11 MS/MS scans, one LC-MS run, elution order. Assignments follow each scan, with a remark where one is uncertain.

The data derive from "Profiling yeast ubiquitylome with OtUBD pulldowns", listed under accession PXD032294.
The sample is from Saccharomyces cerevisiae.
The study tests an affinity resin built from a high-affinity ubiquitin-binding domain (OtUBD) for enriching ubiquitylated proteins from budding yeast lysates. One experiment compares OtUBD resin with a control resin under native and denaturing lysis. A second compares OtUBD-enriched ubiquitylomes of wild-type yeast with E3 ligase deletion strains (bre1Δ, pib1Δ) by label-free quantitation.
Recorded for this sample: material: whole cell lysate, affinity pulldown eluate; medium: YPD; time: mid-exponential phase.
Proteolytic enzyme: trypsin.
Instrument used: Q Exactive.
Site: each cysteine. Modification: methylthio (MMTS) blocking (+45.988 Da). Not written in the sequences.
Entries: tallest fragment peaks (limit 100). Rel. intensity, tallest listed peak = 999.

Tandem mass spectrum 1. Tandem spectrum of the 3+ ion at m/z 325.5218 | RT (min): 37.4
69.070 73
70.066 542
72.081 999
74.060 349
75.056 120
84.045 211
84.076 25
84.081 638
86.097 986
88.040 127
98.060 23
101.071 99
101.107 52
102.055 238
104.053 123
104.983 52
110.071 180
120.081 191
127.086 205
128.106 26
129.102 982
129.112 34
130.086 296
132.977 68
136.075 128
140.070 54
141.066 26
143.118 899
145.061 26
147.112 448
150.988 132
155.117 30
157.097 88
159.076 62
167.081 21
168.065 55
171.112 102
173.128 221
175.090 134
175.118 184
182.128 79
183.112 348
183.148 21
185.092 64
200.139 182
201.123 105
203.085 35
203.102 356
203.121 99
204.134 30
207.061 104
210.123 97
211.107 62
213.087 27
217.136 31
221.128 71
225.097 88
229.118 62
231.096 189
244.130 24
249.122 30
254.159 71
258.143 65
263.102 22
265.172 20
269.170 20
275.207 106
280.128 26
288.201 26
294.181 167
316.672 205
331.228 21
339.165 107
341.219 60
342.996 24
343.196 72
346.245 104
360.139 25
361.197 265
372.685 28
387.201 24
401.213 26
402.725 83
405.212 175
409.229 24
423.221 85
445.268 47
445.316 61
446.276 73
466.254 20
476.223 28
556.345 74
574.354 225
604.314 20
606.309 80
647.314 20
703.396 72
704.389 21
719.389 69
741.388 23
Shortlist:
  GITEEVAKK (firm, 99%)
Annotated peaks: 147.11 = y1, 74.06 = y1^2, 275.21 = y2, 346.25 = y3, 445.32 = y4, 574.35 = y5, 703.40 = y6, 402.73 = y7^2, 171.11 = b2, 129.10 = y1-H2O, 130.09 = y1-NH3, 556.35 = y5-H2O, 343.20 = y6-H2O^2, 143.12 = a2, 360.14 = int TEE, 72.08 = imm. V, 84.05 = imm. E-H2O, 84.08 = imm. K-NH3, 86.10 = imm. L/I, 101.11 = imm. K, 102.06 = imm. E

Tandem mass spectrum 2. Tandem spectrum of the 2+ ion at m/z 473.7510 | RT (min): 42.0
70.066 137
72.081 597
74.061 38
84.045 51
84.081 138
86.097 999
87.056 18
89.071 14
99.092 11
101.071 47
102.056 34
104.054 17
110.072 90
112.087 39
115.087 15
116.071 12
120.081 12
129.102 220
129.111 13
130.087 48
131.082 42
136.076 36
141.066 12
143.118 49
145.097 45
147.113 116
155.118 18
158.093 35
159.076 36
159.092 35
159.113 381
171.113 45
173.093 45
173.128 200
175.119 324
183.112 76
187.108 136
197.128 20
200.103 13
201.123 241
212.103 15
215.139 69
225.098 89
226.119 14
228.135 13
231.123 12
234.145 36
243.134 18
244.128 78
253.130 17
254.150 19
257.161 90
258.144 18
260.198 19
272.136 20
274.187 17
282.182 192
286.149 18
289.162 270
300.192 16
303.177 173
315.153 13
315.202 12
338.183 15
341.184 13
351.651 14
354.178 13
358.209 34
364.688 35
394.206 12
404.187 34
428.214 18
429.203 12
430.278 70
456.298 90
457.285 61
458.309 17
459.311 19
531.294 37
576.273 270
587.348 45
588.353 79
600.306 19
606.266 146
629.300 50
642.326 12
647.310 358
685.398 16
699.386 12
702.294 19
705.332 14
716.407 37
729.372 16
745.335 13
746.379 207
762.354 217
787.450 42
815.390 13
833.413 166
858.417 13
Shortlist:
  LSVATADNR (firm, 99%)
Annotated peaks: 175.12 = y1, 289.16 = y2, 404.19 = y3, 576.27 = y5, 647.31 = y6, 746.38 = y7, 833.41 = y8, 201.12 = b2, 300.19 = b3, 158.09 = y1-NH3, 272.14 = y2-NH3, 629.30 = y6-H2O, 315.15 = y6-H2O^2, 364.69 = y7-H2O^2, 183.11 = b2-H2O, 282.18 = b3-H2O, 173.13 = a2, 143.12 = int VA-CO, 145.10 = int AT-CO, 171.11 = int VA, 173.09 = int AT, 258.14 = int SVA, 72.08 = imm. V, 74.06 = imm. T, 86.10 = imm. L/I, 87.06 = imm. N, 112.09 = imm. R-NH3
Probably mixed in: SVGVMGDQR (2+), giving 187.11 = b2, 244.13 = b3, 303.18 = y2, 606.27 = y5, 705.33 = y6, 762.35 = y7

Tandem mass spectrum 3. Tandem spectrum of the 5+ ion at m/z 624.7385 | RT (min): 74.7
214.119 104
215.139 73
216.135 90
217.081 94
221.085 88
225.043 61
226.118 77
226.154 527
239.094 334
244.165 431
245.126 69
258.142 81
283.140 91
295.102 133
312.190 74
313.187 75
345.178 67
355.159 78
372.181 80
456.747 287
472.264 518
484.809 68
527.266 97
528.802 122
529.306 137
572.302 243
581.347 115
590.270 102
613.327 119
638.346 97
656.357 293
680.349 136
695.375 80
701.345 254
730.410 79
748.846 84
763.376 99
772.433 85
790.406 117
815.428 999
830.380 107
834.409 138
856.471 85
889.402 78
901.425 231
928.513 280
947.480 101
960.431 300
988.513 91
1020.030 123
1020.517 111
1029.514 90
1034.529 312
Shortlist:
  KSEPTIISPKPFSKPQEPVKAEEAEQPK (good, 90%)
Annotated peaks: 244.17 = y2, 572.30 = y5, 701.35 = y6, 830.38 = y7, 901.43 = y8, 1029.51 = y9, 613.33 = y11^2, 790.41 = y14^2, 527.27 = y14^3, 1020.03 = y18^2, 680.35 = y18^3, 216.14 = b2, 345.18 = b3, 656.36 = b6, 856.47 = b8, 226.15 = y2-H2O, 638.35 = b6-H2O, 312.19 = int PTI, 313.19 = int SPK, 355.16 = int PQE

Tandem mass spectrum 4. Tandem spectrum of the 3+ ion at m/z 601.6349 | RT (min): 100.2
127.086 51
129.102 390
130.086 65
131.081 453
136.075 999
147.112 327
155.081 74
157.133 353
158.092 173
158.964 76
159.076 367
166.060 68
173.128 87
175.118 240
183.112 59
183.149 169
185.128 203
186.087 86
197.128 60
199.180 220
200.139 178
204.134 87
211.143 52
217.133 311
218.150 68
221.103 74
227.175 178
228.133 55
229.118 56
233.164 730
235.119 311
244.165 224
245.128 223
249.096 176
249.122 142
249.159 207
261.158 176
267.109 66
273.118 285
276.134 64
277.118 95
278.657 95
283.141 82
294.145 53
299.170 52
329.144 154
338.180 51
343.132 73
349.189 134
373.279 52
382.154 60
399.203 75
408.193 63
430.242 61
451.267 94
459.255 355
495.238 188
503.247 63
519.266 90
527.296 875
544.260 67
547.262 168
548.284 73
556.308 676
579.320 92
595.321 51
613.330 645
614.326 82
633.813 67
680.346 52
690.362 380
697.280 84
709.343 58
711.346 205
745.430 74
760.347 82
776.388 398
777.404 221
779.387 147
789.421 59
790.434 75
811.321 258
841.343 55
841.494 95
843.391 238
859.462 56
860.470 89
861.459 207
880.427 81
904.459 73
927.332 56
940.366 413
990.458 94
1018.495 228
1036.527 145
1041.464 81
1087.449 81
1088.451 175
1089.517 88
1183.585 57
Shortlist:
  SANLPHM(ox)LFYGPPGTGK (firm, 99%)
Annotated peaks: 147.11 = y1, 204.13 = y2, 459.26 = y5, 556.31 = y6, 278.66 = y6^2, 613.33 = y7, 776.39 = y8, 1036.53 = y10, 1183.59 = y11, 709.34 = y13^2, 159.08 = b2, 273.12 = b3, 880.43 = b8, 129.10 = y1-H2O, 130.09 = y1-NH3, 595.32 = y7-H2O, 131.08 = a2, 245.13 = a3, 382.15 = int PHM(ox), 408.19 = int M(ox)LF, 495.24 = int LPHM(ox), 136.08 = imm. Y
Probably mixed in: LANDVYPPWK (2+), giving 185.13 = b2, 299.17 = b3, 430.24 = y3, 527.30 = y4, 690.36 = y5, 789.42 = y6, 904.46 = y7, 1018.50 = y8

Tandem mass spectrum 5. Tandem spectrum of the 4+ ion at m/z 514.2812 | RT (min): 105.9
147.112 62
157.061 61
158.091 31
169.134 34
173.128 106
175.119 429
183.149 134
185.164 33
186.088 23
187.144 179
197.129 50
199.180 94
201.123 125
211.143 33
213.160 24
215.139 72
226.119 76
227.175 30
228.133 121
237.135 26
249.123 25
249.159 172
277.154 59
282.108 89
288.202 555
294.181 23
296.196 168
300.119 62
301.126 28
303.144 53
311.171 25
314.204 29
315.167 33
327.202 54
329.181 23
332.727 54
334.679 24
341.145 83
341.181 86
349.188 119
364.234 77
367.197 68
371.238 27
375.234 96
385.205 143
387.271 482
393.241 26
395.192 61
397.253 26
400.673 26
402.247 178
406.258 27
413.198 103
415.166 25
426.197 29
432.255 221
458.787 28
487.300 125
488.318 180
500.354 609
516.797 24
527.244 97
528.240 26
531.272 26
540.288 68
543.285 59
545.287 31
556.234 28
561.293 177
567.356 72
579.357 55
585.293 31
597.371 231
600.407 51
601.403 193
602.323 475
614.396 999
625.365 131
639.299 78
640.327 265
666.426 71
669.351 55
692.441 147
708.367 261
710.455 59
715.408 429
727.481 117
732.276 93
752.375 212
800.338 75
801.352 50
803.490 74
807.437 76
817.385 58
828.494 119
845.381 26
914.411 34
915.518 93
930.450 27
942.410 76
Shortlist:
  HKLSIIPQDSQVFEGTVR (good, 90%)
Annotated peaks: 175.12 = y1, 375.23 = y3, 432.26 = y4, 561.29 = y5, 708.37 = y6, 807.44 = y7, 579.36 = b5, 692.44 = b6, 516.80 = b9^2, 158.09 = y1-NH3, 543.29 = y5-H2O

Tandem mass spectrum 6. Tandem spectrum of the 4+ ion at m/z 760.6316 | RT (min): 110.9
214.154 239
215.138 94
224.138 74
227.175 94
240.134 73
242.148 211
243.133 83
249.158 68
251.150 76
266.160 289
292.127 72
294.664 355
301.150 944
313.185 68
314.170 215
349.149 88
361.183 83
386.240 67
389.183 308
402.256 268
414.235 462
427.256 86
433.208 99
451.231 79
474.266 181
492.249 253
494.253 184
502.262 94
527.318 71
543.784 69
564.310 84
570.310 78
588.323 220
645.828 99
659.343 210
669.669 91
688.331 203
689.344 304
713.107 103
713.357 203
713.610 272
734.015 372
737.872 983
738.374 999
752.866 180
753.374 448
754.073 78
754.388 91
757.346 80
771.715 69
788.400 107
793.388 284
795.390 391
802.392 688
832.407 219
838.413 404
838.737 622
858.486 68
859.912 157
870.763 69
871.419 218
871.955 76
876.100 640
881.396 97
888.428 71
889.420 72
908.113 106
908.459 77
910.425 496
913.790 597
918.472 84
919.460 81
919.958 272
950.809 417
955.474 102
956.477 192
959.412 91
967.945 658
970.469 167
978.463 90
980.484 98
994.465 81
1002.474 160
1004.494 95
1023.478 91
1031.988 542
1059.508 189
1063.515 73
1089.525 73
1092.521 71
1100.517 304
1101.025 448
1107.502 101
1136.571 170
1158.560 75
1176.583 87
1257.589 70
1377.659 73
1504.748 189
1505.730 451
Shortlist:
  TAQLIEALHKDTDEPSGFVVANDADARR (firm, 99%)
Annotated peaks: 402.26 = y3, 588.32 = y5, 294.66 = y5^2, 888.43 = y8, 494.25 = y9^2, 543.78 = y10^2, 645.83 = y12^2, 689.34 = y13^2, 737.87 = y14^2, 492.25 = y14^3, 802.39 = y15^2, 859.91 = y16^2, 910.43 = y17^2, 967.95 = y18^2, 1031.99 = y19^2, 688.33 = y19^3, 1100.52 = y20^2, 734.02 = y20^3, 771.72 = y21^3, 795.39 = y22^3, 838.41 = y23^3, 876.10 = y24^3, 913.79 = y25^3, 956.48 = y26^3, 301.15 = b3, 414.24 = b4, 527.32 = b5, 570.31 = y5-H2O, 970.47 = y9-NH3, 793.39 = y15-H2O^2, 1023.48 = y19-NH3^2, 386.24 = a4, 214.15 = int QL-CO, 215.14 = int IE-CO, 227.18 = int LI, 242.15 = int QL, 243.13 = int IE, 251.15 = int LH, 266.16 = int HK, 292.13 = int SGF, 313.19 = int AQL, 314.17 = int IEA, 389.18 = int PSGF, 427.26 = int LIEA, 451.23 = int EALH, 738.37 = y14^2 M+1, 1101.03 = y20^2 M+1

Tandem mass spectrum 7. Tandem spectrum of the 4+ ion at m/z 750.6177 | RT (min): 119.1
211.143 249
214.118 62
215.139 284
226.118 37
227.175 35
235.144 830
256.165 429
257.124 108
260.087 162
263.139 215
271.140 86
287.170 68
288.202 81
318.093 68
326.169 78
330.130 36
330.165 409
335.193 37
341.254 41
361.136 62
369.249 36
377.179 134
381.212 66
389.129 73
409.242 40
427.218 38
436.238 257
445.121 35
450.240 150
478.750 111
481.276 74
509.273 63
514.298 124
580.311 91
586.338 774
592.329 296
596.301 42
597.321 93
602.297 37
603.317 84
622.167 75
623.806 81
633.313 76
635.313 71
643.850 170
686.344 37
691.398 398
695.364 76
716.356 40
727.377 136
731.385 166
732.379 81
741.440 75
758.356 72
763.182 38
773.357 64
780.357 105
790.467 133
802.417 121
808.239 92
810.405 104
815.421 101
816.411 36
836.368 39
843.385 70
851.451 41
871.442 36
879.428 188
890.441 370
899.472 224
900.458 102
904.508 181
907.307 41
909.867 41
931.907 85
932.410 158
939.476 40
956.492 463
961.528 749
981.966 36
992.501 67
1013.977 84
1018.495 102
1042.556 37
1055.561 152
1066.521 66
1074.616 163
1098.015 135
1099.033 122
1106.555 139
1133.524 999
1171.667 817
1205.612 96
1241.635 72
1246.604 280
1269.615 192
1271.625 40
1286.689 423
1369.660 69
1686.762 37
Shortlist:
  YVNAATGKPAPMISDDVYNIVM(ox)ENKDK (good, 90%)
Annotated peaks: 633.31 = y5, 780.36 = y6, 879.43 = y7, 992.50 = y8, 1106.56 = y9, 1269.62 = y10, 635.31 = y10^2, 843.39 = y14^2, 1013.98 = y17^2, 1098.02 = y19^2, 263.14 = b2, 377.18 = b3, 1369.66 = b25^2, 716.36 = y6-CH4SO, 815.42 = y7-CH4SO, 1042.56 = y9-CH4SO, 1205.61 = y10-CH4SO, 602.30 = b6-H2O, 956.49 = b10-NH3, 478.75 = b10-NH3^2, 235.14 = a2

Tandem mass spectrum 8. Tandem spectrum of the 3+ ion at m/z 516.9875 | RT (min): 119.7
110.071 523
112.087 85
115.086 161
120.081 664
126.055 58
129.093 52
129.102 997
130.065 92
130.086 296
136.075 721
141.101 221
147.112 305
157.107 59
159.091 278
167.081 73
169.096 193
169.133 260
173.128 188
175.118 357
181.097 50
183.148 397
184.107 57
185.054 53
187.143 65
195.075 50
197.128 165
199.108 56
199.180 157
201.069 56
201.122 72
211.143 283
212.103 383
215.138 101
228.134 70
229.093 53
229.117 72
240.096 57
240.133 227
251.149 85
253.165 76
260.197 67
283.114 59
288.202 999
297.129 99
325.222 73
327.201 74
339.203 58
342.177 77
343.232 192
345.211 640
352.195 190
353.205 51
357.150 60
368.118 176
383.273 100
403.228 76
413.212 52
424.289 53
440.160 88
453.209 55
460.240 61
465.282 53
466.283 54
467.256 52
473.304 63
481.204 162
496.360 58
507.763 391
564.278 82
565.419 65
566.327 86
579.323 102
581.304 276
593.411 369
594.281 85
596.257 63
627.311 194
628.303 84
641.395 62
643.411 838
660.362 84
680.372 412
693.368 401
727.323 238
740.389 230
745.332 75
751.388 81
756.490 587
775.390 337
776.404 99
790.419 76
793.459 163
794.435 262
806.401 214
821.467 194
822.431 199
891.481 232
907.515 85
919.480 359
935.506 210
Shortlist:
  VPAALNNLIGLKPTK (firm, 99%)
Annotated peaks: 147.11 = y1, 345.21 = y3, 473.30 = y4, 643.41 = y6, 756.49 = y7, 641.40 = y12^2, 197.13 = b2, 339.20 = b4, 566.33 = b6, 680.37 = b7, 793.46 = b8, 129.10 = y1-H2O, 130.09 = y1-NH3, 327.20 = y3-H2O, 169.13 = a2, 240.13 = int PAA, 342.18 = int LNN, 413.21 = int ALNN, 467.26 = int PAALN, 581.30 = int PAALNN

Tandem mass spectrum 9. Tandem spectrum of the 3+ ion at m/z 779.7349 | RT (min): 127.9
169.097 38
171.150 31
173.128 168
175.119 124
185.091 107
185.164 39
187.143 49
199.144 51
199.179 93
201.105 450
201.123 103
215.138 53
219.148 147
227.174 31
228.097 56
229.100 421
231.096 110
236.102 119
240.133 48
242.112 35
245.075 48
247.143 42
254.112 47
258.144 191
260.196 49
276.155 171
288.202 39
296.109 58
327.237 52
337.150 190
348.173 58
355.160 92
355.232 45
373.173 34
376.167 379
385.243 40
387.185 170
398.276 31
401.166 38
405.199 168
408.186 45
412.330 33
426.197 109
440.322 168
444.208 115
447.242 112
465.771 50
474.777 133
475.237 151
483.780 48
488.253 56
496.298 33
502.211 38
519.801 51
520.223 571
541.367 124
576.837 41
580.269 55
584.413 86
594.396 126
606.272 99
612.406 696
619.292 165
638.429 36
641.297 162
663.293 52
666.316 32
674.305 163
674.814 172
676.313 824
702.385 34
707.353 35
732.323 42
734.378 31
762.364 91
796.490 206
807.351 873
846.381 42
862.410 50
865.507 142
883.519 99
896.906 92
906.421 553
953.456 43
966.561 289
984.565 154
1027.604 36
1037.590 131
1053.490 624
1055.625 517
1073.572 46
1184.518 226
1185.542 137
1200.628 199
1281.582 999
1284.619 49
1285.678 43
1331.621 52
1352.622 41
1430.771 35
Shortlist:
  KVVITAPSSTAPMFVM(ox)GVNEDK (fair, 75%)
  KVVITAPSSTAPM(ox)FVMGVNEDK (speculative, 15%)
  KVVITAPSSTAPMFVM(ox)GVNDEK (speculative, 5%)
Annotated peaks under the best match: 1185.54 = y10, 327.24 = b3, 440.32 = b4, 541.37 = b5, 612.41 = b6, 355.23 = b7^2, 796.49 = b8, 883.52 = b9, 984.57 = b10, 1055.63 = b11, 576.84 = b12^2, 1430.77 = b14, 373.17 = y3-H2O, 594.40 = b6-H2O, 865.51 = b9-H2O, 966.56 = b10-H2O, 483.78 = b10-H2O^2, 1037.59 = b11-H2O, 519.80 = b11-NH3^2, 412.33 = a4, 584.41 = a6, 1027.60 = a11, 376.17 = int PMF, 385.24 = int VITA, 444.21 = int PSSTA, 475.24 = int PMFV

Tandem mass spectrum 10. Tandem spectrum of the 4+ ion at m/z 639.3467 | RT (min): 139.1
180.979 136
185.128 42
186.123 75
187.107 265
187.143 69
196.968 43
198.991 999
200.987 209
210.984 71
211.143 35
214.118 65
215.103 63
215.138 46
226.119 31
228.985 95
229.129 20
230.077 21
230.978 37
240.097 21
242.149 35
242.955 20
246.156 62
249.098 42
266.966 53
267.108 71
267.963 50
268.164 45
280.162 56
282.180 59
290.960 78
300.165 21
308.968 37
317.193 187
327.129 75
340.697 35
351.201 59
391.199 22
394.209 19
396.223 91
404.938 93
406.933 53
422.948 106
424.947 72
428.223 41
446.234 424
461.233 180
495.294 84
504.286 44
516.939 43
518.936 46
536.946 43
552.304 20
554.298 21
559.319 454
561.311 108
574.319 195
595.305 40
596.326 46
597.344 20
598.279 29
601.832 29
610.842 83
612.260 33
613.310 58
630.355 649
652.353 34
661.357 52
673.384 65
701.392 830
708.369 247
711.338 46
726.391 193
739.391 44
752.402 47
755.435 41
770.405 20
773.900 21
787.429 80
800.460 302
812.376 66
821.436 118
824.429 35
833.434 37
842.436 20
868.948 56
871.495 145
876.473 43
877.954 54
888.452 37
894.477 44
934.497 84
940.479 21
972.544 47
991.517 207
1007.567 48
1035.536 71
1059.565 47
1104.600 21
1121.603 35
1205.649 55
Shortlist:
  EHKFAIPAINVTSSSTAVAALEAAR (firm, 99%)
Annotated peaks: 246.16 = y2, 317.19 = y3, 446.23 = y4, 559.32 = y5, 280.16 = y5^2, 630.36 = y6, 701.39 = y7, 351.20 = y7^2, 800.46 = y8, 871.50 = y9, 972.54 = y10, 267.11 = b2, 613.31 = b5, 726.39 = b6, 894.48 = b8, 1007.57 = b9, 504.29 = b9^2, 1121.60 = b10, 561.31 = b10^2, 610.84 = b11^2, 842.44 = b16^2, 877.95 = b17^2, 770.41 = b23^3, 229.13 = y2-NH3, 300.17 = y3-NH3, 428.22 = y4-H2O, 249.10 = b2-H2O, 876.47 = b8-H2O, 552.30 = b10-H2O^2, 601.83 = b11-H2O^2, 739.39 = b14-H2O^2, 833.43 = b16-H2O^2, 868.95 = b17-H2O^2, 185.13 = int AI, 186.12 = int NV-CO, 211.14 = int IP, 214.12 = int NV, 242.15 = int AVA, 282.18 = int AIP, 396.22 = int PAIN, 495.29 = int PAINV

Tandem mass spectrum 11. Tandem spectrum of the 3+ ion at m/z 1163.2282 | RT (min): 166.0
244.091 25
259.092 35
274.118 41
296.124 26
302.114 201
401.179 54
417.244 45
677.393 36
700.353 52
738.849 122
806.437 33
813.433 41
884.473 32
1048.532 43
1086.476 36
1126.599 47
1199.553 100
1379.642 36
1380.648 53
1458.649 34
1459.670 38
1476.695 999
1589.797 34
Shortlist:
  DWVENELEALKLEAEEIPSEDQNEFLLER (good, 90%)
Annotated peaks: 417.24 = y3, 677.39 = y5, 806.44 = y6, 1048.53 = y8, 1379.64 = y11, 1476.70 = y12, 738.85 = y12^2, 1589.80 = y13, 302.11 = b2, 401.18 = b3, 1086.48 = b9, 1199.55 = b10, 1459.67 = y12-NH3, 274.12 = a2, 244.09 = int EN, 259.09 = int EE, 1380.65 = y11 M+1